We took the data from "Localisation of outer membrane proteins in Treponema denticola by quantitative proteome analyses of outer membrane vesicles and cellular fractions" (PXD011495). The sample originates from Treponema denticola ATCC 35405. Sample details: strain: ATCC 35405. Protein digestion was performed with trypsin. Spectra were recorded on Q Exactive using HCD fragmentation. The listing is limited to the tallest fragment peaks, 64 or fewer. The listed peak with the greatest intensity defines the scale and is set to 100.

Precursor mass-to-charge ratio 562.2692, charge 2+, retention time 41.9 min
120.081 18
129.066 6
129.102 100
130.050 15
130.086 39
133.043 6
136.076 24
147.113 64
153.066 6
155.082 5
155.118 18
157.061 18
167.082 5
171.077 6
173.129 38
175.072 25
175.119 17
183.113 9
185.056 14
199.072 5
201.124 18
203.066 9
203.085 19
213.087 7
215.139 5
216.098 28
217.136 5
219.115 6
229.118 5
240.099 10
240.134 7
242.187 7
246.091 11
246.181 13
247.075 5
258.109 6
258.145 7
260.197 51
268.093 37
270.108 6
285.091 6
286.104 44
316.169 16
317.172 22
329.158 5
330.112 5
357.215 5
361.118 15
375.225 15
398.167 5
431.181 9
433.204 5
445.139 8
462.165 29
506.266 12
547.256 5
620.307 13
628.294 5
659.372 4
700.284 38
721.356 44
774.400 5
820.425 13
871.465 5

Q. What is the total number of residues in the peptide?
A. 10 residues.

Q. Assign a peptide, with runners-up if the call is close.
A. DSTVTNMDIK (99%)

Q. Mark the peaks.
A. 129.102 [y1-H2O], 130.086 [y1-NH3], 147.113 [y1], 175.072 [a2], 185.056 [b2-H2O], 203.066 [b2], 242.187 [y2-H2O], 260.197 [y2], 286.104 [b3-H2O], 357.215 [y3-H2O], 361.118 [internal NMD], 375.225 [y3], 462.165 [internal TNMD], 506.266 [y4], 620.307 [y5], 721.356 [y6], 820.425 [y7]